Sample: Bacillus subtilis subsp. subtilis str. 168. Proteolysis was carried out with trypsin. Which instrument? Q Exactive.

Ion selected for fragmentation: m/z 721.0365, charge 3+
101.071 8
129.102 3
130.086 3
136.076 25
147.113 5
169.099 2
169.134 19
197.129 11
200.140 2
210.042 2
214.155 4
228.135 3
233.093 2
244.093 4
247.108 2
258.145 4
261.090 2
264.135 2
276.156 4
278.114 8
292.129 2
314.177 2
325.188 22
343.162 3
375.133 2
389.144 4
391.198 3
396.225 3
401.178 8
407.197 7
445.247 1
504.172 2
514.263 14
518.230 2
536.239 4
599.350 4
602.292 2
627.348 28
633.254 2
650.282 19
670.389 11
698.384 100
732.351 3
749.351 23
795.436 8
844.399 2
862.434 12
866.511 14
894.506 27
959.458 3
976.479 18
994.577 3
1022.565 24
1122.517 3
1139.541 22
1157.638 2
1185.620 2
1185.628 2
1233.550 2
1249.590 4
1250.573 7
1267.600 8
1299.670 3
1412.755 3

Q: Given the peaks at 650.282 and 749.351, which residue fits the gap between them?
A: The match is valine (V): gap 99.069, residue mass 99.068.

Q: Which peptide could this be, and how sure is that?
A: REDLIAPVQYNLVNEMEK
Estimated confidence: secure
Close rivals: nothing close

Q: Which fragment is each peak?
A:
101.071 → Imm-Q
129.102 → y1-18
130.086 → y1-17
136.076 → Imm-Y
147.113 → y1
169.099 → int(AP)
169.134 → int(PV-28)
197.129 → int(PV)
200.140 → int(VQ-28)
228.135 → int(VQ)
244.093 → int(NE)
258.145 → y2-18
261.090 → int(EM)
264.135 → int(QY-28)
276.156 → y2
278.114 → int(YN)
292.129 → int(QY)
314.177 → b5(2+)
325.188 → int(PVQ)
343.162 → int(VNE)
375.133 → int(NEM)
391.198 → int(VQY)
396.225 → int(APVQ)
401.178 → b3
407.197 → y3
514.263 → b4
518.230 → y4-18
536.239 → y4
599.350 → a5
602.292 → int(PVQYN)
627.348 → b5
633.254 → y5-17
650.282 → y5
670.389 → a6
698.384 → b6
749.351 → y6
795.436 → b7
862.434 → y7
866.511 → a8
894.506 → b8
959.458 → y8-17
976.479 → y8
1022.565 → b9
1122.517 → y9-17
1139.541 → y9
1157.638 → a10
1185.628 → b10
1249.590 → y10-18
1250.573 → y10-17
1267.600 → y10
1299.670 → b11
1412.755 → b12

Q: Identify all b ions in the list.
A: b3, b4, b5, b6, b7, b8, b9, b10, b11 and b12.

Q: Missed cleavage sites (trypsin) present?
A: 1 found, after R1.